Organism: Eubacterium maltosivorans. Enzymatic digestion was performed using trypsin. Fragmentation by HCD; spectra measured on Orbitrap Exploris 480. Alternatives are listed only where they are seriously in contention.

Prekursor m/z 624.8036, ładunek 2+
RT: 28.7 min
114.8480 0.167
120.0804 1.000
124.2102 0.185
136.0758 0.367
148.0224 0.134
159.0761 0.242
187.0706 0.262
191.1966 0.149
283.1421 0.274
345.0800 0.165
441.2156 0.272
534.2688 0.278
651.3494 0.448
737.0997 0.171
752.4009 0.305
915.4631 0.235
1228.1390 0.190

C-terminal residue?
Lysine, K.

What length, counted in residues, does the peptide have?
It has 10 residues.

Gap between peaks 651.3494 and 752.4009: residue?
The two peaks differ by 101.0515; this matches threonine (T), residue mass 101.0477.

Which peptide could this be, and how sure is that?
DAFYTPIYMK
Confidence: very high

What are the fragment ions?
- Imm-F, 120.0804
- Imm-Y, 136.0758
- a2, 159.0761
- b2, 187.0706
- y3, 441.2156
- y5, 651.3494
- y6, 752.4009
- y7, 915.4631

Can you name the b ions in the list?
b2.

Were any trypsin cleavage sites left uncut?
It has none.